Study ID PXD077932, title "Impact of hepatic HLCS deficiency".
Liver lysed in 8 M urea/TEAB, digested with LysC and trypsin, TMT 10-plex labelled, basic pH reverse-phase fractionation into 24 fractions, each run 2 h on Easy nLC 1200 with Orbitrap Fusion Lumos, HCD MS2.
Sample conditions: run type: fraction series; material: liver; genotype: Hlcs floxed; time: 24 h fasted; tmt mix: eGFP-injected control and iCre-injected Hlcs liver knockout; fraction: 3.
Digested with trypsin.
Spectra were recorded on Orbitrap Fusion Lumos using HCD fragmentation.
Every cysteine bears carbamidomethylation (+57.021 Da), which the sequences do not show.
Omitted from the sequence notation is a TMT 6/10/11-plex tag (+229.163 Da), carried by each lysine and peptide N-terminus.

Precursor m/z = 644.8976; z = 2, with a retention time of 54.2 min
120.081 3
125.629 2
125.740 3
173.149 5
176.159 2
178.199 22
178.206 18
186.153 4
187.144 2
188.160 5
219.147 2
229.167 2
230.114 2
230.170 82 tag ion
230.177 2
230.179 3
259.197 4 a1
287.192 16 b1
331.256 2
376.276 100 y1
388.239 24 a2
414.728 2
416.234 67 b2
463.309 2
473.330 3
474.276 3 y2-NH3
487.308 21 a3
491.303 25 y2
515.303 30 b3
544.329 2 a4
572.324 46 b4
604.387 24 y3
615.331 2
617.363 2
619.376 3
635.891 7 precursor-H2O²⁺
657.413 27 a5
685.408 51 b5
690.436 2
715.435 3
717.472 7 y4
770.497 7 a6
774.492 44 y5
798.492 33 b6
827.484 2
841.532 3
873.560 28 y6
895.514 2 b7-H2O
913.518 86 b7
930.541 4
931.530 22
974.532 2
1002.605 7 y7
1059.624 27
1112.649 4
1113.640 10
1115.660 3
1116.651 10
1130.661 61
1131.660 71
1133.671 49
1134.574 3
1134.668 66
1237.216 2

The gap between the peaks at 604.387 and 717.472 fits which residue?
A difference of 113.085 is observed; it matches leucine or isoleucine (L/I), residue mass 113.084.

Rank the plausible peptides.
GEVGLLDK
Reliability: near certain, 99%
Also possible: n/a

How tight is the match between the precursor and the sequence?
By calculation the m/z is 644.8975, which means an error of +0.2 ppm.

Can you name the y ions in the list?
y1, y2, y3, y4, y5, y6 and y7.